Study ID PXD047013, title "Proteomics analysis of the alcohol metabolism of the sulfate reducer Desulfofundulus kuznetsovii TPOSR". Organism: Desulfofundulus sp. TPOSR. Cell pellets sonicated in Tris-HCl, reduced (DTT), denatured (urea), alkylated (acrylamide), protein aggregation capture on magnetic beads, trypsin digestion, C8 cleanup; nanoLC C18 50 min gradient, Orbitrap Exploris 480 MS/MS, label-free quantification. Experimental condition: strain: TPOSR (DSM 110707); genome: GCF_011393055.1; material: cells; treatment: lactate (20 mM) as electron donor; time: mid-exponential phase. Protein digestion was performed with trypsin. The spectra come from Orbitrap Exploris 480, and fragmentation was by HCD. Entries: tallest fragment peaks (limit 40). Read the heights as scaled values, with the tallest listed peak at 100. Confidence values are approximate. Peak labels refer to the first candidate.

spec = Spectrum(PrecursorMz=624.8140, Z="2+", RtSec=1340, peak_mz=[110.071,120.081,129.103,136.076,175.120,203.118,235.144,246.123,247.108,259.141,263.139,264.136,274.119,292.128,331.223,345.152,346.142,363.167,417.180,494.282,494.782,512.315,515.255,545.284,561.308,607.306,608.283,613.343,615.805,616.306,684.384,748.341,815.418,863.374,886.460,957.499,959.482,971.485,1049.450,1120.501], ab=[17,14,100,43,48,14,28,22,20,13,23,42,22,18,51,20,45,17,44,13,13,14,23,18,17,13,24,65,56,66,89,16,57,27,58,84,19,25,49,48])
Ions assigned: 175.12 y1, 613.34 y6, 684.38 y7, 815.42 y8, 886.46 y9, 957.50 y10, 292.13 b2, 363.17 b3, 274.12 b2-H2O, 345.15 b3-H2O, 346.14 b3-NH3, 417.18 b4-NH3, 264.14 a2, 615.81 prec-H2O^2, 616.31 prec-NH3^2, 136.08 imm(Y)
Plausible peptides:
1. QYAAMAGLNGPR 99%
Modifications: none
Monoisotopic mass: 1247.6081 Da
Explained intensity: 56%
Backbone bonds with an ion: 6 of 11
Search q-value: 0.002
Neutral mass: 1247.613 Da
Specificity: one end was not made by the enzyme
Residues whose order the peaks leave open: Q1-Y2, G7-P11